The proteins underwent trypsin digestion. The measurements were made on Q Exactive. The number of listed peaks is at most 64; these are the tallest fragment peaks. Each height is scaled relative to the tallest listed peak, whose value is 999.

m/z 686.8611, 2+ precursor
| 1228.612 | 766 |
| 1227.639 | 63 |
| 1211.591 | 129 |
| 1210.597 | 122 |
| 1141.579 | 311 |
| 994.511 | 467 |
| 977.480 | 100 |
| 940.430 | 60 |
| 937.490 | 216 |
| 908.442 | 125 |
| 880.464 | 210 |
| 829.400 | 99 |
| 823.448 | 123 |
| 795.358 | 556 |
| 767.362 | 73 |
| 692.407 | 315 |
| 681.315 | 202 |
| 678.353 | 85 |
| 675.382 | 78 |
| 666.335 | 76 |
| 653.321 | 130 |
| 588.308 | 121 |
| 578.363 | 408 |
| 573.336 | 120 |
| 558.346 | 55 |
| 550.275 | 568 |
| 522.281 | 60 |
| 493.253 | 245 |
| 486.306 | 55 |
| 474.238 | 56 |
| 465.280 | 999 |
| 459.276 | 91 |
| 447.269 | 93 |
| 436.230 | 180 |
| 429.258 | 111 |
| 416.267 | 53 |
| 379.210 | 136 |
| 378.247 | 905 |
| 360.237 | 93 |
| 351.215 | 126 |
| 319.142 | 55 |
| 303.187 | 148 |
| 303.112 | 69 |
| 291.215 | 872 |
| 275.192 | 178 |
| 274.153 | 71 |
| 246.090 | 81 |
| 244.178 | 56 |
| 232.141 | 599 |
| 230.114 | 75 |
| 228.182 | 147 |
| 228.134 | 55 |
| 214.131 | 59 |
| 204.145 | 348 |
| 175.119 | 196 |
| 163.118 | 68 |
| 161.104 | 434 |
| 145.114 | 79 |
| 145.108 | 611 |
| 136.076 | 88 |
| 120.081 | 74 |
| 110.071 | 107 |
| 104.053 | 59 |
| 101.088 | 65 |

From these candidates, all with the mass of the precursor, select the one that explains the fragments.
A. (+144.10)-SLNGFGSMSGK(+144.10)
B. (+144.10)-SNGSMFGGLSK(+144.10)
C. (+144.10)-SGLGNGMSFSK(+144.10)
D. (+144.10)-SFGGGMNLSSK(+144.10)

Answer: D
The matched b and y ions number 4 for A, 5 for B, 5 for C and 18 for D.

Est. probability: 99%
Peak labels: 104.053 M immonium; 120.081 F immonium; 145.108 whole tag; 204.145 a1; 228.134 internal NL; 232.141 b1; 246.090 internal MN; 291.215 y1; 303.112 internal GMN; 319.142 internal FGGG; 351.215 a2; 360.237 y2-H2O; 378.247 y2; 379.210 b2; 436.230 b3; 447.269 y3-H2O; 465.280 y3; 493.253 b4; 522.281 a5; 550.275 b5; 578.363 y4; 653.321 a6; 675.382 y5-NH3; 678.353 precursor-NH3^2; 681.315 b6; 692.407 y5; 767.362 a7; 795.358 b7; 823.448 y6; 880.464 y7; 908.442 b8; 937.490 y8; 994.511 y9; 1141.579 y10